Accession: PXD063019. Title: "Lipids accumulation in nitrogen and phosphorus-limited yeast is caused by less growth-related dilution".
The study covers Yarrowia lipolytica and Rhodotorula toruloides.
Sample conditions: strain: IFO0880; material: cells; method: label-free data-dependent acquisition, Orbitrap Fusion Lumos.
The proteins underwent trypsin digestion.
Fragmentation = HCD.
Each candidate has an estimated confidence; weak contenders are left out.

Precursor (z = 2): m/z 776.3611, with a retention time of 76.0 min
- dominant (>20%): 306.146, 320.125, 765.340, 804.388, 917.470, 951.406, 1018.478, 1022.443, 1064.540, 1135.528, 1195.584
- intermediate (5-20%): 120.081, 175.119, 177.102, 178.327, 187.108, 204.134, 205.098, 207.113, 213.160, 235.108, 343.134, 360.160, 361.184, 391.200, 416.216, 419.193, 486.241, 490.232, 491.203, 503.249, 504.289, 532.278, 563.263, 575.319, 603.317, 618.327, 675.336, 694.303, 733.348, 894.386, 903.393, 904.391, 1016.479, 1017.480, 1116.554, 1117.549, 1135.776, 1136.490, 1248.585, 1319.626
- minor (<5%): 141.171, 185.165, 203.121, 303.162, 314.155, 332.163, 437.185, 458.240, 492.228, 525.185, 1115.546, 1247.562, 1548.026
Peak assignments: 120.081: immonium F | 187.108: y2-NH3 | 204.134: y2 | 207.113: a2 | 235.108: b2 | 306.146: b3 | 416.216: y4 | 437.185: b4 | 503.249: y5 | 675.336: y7 | 903.393: y8 | 1016.479: y9 | 1115.546: y10
Peptide: SFAMVLC(nem)ATSPDGK
Assignment confidence: 99%
Elemental formula: C67H106N16O22S2; Explained intensity: 15%; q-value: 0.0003; Measured neutral mass: 1550.708 Da